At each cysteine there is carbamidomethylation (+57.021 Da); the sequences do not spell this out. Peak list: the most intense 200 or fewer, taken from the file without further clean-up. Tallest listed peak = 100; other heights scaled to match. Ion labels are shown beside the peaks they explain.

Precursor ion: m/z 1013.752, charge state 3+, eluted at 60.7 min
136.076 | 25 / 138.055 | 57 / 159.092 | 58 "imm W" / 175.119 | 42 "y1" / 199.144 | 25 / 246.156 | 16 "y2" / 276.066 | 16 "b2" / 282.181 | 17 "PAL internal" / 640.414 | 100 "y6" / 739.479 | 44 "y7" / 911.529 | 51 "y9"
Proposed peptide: CDQGCNTEECGWDGLDCAGDVPALLAR, 60%
Neutral mass: 3038.234 Da

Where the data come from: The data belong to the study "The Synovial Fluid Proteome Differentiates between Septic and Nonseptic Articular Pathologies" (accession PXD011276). This sample is of Equus caballus origin. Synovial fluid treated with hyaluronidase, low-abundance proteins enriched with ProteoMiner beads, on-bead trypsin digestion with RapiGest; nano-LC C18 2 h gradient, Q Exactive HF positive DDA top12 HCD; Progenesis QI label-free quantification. Experimental condition: material: synovial fluid; health: osteochondrosis; extract: ProteoMiner low-abundance protein enrichment, on-bead tryptic digest. Cleavage enzyme: trypsin.